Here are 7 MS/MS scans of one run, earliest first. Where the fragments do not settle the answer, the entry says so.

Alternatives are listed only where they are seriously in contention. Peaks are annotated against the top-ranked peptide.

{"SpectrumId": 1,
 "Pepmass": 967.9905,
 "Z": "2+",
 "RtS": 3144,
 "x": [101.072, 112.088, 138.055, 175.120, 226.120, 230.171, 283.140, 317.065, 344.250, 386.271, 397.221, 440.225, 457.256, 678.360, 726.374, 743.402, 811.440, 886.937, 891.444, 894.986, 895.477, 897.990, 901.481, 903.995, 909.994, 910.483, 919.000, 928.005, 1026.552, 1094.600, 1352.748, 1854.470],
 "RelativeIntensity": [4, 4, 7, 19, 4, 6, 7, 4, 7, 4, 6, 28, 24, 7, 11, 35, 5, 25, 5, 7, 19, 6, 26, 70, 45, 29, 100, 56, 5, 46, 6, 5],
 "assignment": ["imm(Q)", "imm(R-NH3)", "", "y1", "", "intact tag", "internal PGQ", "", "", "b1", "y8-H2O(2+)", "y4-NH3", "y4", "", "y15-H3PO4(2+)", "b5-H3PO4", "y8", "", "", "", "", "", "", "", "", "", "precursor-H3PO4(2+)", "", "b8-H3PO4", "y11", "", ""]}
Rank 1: [+229.1629]-RNSSS[+79.9663]PVSPASVPGQR, probability 85%
Protein's organism: Mus musculus

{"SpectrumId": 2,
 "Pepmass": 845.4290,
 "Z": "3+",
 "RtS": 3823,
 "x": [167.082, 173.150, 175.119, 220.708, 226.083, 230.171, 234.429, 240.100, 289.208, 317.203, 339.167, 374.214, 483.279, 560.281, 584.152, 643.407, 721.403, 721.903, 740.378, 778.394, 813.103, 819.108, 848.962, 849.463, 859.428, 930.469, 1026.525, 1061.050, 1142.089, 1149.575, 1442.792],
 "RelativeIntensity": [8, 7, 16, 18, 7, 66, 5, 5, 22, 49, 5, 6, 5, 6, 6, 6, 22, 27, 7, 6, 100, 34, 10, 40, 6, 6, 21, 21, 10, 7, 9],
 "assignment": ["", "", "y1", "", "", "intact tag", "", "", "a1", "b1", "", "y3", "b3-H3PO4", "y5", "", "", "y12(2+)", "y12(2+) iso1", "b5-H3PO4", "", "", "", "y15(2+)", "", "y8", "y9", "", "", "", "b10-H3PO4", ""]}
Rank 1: [+229.1629]-SPS[+79.9663]QEPSAPGK[+229.1629]AEAVGEQAR, probability 95%
Protein's organism: Mus musculus

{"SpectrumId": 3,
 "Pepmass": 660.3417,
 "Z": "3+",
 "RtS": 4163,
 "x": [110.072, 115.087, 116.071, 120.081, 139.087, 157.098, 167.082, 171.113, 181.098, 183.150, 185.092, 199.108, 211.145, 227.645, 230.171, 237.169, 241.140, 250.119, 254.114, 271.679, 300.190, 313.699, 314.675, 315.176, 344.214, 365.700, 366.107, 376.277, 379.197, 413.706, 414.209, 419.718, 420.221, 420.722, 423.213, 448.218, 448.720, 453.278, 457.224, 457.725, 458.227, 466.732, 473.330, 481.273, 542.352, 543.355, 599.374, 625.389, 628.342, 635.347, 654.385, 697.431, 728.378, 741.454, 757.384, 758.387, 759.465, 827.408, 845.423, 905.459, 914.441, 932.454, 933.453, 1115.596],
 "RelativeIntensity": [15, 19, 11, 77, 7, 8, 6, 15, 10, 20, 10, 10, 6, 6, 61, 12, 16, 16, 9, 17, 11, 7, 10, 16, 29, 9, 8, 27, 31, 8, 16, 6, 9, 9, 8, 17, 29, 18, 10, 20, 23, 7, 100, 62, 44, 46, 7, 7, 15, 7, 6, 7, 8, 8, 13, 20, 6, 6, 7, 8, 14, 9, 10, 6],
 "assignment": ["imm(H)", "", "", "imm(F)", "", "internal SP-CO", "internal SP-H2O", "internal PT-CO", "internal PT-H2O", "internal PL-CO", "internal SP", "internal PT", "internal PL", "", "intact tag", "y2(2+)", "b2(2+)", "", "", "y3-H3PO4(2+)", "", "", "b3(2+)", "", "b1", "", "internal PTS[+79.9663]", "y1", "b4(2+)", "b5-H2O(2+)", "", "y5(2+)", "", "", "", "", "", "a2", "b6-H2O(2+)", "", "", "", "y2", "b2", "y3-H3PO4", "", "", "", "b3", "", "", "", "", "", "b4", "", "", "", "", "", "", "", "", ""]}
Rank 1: [+229.1629]-NHFESSPLPTS[+79.9663]PK[+229.1629], probability 70%; alternatively [+229.1629]-NHFES[+79.9663]SPLPTSPK[+229.1629], probability 20%; alternatively [+229.1629]-NHFESS[+79.9663]PLPTSPK[+229.1629], probability 5%
These differ only in where the modification sits.
Protein's organism: Mus musculus

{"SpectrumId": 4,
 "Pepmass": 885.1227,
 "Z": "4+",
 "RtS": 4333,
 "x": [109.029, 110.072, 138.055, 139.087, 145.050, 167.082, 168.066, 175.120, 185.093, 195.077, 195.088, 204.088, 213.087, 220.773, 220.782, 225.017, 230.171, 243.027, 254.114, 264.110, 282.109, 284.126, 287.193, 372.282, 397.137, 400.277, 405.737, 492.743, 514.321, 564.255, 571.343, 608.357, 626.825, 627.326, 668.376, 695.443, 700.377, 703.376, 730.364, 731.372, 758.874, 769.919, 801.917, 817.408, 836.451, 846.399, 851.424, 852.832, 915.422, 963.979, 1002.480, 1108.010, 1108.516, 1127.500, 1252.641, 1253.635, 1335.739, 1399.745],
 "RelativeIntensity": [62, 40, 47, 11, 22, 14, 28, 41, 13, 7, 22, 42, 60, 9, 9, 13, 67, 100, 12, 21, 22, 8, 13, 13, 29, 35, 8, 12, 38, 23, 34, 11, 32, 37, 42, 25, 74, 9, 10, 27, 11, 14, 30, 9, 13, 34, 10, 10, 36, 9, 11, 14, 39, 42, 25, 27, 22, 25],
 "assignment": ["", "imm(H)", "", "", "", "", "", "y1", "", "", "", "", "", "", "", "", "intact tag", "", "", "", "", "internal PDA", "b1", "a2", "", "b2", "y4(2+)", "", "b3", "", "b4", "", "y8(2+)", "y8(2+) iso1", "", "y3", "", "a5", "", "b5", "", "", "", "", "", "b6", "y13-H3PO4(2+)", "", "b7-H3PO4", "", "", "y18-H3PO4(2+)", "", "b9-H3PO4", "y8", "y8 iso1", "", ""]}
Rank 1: [+229.1629]-GLNGC[+57.0215]DS[+79.9663]PDPDADDSVGHS[+79.9663]PESEDK[+229.1629]YR, probability 65%; alternatively [+229.1629]-GLNGC[+57.0215]DS[+79.9663]PDPDADDS[+79.9663]VGHSPESEDK[+229.1629]YR, probability 35%
These differ only in where the modification sits.
Protein's organism: Mus musculus

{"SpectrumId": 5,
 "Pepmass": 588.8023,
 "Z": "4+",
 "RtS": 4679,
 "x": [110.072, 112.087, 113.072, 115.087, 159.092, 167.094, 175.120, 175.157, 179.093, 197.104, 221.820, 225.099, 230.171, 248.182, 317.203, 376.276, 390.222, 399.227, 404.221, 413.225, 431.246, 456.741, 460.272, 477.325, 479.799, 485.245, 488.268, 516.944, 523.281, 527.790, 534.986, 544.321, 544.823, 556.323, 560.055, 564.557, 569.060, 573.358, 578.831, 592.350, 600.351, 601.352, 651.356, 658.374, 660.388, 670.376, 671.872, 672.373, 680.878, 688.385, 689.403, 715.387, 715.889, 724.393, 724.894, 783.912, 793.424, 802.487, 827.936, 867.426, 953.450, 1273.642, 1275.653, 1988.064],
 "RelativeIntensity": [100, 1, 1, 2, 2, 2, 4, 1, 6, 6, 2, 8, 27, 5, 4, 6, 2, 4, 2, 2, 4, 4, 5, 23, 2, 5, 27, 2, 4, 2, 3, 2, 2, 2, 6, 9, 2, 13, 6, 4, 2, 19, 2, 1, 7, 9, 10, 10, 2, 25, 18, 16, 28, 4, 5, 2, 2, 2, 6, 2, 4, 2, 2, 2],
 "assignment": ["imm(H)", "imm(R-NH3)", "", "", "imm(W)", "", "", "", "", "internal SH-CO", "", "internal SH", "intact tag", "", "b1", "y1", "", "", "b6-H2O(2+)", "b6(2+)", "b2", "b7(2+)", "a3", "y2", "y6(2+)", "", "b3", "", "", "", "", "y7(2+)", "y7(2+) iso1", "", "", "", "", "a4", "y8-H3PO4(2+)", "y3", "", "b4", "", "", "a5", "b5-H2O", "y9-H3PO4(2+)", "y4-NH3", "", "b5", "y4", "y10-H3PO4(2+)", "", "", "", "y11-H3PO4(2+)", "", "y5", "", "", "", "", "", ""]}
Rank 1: [+229.1629]-SNGLSHSWS[+79.9663]ERIPDTK[+229.1629], probability 99%
Protein's organism: Mus musculus

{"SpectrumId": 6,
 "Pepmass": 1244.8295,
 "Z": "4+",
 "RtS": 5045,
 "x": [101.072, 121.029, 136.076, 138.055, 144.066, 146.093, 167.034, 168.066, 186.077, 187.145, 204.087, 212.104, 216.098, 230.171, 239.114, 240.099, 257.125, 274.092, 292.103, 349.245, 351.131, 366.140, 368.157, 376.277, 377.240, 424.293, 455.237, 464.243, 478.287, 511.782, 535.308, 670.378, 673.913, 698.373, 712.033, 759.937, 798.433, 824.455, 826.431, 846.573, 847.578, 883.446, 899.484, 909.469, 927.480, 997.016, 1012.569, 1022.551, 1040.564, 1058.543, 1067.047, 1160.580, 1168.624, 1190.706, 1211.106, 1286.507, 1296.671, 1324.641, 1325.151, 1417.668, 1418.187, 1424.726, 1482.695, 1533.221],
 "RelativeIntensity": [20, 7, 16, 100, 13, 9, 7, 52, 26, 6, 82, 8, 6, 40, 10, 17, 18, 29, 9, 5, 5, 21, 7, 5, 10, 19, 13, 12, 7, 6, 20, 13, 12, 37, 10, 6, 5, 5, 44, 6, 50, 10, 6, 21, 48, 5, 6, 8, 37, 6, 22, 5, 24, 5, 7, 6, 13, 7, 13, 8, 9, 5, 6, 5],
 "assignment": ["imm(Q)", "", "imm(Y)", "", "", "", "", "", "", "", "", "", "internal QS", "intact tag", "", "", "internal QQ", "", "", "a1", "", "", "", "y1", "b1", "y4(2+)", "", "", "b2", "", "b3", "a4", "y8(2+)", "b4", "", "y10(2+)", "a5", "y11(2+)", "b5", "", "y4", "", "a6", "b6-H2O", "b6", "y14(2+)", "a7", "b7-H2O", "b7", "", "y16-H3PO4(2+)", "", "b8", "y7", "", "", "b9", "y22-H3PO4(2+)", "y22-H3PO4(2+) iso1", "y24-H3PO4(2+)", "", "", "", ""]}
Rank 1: [+229.1629]-FTGYQTIQQQSSSETEGEGGNTADAS[+79.9663]SEEEGDRVEDGK[+229.1629]GK[+229.1629], probability 80%; alternatively [+229.1629]-FTGYQTIQQQSSSETEGEGGNTADASS[+79.9663]EEEGDRVEDGK[+229.1629]GK[+229.1629], probability 10%
These differ only in where the modification sits.
Protein's organism: Mus musculus

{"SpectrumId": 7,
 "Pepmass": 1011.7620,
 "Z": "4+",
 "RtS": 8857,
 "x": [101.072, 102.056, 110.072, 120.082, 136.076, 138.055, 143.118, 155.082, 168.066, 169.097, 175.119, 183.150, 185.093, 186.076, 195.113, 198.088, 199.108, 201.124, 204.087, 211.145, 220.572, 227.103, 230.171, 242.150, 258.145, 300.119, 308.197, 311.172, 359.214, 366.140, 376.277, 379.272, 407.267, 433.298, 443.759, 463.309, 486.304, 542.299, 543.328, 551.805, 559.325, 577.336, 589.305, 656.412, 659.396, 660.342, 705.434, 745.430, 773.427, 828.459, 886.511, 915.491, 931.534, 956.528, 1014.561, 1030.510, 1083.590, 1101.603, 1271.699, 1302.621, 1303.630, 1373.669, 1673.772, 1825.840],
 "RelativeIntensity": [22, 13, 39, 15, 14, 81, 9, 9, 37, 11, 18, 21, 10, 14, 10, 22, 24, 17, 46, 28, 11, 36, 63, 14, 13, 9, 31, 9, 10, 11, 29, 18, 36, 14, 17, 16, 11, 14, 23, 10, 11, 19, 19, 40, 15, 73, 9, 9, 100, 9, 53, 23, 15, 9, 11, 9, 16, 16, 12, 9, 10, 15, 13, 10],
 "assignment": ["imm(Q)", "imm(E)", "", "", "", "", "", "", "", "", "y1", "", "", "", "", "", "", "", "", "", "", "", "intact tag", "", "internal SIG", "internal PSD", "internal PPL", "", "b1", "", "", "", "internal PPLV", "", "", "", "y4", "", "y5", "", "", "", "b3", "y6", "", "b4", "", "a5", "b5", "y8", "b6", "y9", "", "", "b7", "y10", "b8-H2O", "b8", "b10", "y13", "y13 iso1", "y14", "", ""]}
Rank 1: [+229.1629]-ETEALLQSIGIS[+79.9663]PEPPLVSTPSDAGSQDSGDLGPLTR, probability 55%; alternatively [+229.1629]-ETEALLQSIGISPEPPLVST[+79.9663]PSDAGSQDSGDLGPLTR, probability 20%; alternatively [+229.1629]-ETEALLQSIGISPEPPLVS[+79.9663]TPSDAGSQDSGDLGPLTR, probability 5%; alternatively [+229.1629]-ETEALLQSIGISPEPPLVSTPS[+79.9663]DAGSQDSGDLGPLTR, probability 5%
These differ only in where the modification sits.
Protein's organism: Mus musculus

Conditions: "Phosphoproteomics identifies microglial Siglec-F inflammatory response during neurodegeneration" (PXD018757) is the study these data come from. This one is from Mus musculus. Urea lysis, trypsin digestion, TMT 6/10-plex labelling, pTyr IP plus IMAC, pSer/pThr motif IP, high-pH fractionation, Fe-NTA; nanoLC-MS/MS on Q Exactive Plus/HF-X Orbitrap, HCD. Conditions of this sample: method: TMT labelled, phosphopeptide enrichment, LC-MS/MS. Peptides were produced with trypsin as the protease. Fragmentation type: HCD.